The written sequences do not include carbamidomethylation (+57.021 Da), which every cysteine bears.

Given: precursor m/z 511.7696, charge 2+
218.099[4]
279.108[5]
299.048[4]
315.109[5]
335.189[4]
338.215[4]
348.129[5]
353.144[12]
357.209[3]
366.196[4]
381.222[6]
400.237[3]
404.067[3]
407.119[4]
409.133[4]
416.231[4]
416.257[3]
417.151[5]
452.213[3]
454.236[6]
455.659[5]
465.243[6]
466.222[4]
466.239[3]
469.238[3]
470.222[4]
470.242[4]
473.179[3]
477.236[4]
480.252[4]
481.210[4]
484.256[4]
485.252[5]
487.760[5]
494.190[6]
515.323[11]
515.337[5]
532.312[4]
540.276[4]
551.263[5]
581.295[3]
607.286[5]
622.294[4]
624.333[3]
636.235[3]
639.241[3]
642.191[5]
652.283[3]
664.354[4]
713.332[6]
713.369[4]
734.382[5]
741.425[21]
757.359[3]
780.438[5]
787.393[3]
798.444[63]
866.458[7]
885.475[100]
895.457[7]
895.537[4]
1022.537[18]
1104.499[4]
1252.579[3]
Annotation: y(3) +QLR at 416.26 | y(4) +V at 515.32 | y(6) +PE at 741.43 | y(7) +G at 798.44 | y(8) +S at 885.48 | b(6) at 607.29 | y(7)-H2O at 780.44 | precursor at 1022.54
Likeliest peptide: HSGPEVQLR
P(correct): 99%
PTMs: none
Error: -5.7 ppm
Bonds covered: 5 of 8
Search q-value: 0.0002
Protein: Latexin isoform X1 (lxn, A0A6P6LAS1)
Precursor neutral mass: 1021.525 Da
Stretches of unproven order: P4-E5, Q7-R9

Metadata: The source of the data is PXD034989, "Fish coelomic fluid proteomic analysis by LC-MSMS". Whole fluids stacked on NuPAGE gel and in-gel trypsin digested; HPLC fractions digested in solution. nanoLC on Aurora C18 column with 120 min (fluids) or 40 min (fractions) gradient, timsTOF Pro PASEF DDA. Proteolytic enzyme: trypsin. Source instrument: timsTOF Pro.